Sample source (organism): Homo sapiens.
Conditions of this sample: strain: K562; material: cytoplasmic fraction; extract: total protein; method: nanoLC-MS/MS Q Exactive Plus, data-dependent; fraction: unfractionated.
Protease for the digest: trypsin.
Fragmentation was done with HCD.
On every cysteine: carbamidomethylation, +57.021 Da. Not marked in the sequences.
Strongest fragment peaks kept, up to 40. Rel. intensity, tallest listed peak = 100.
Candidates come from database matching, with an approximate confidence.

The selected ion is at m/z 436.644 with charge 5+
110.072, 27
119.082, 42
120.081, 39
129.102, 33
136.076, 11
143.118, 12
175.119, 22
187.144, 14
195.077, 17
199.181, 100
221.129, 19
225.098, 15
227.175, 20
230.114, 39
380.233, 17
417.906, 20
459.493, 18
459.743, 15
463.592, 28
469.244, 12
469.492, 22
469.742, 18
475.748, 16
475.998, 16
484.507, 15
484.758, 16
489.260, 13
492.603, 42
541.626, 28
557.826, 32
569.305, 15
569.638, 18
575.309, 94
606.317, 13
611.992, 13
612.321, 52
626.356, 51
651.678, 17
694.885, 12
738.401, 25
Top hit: LITQTFSHHNQLAQKTRR
Assignment confidence: 99%
Formula: C94H155N33O27; Explained intensity: 60%; Cleavages seen: 9 of 17; Order not shown by the fragments: T3-Q4, N10-L12, A13-R17
Labelled peaks:
| m/z | ion |
|---|---|
| 110.072 | immonium H |
| 120.081 | immonium F |
| 175.119 | y1 |
| 199.181 | a2 |
| 225.098 | internal SH |
| 227.175 | b2 |
| 230.114 | internal TQ |
| 380.233 | y6^2 |
| 417.906 | y10^3 |
| 463.592 | y11^3 |
| 492.603 | y12^3 |
| 541.626 | y13^3 |
| 557.826 | y9^2 |
| 575.309 | y14^3 |
| 626.356 | y10^2 |
| 651.678 | y16^3 |
| 694.885 | y11^2 |
| 738.401 | y12^2 |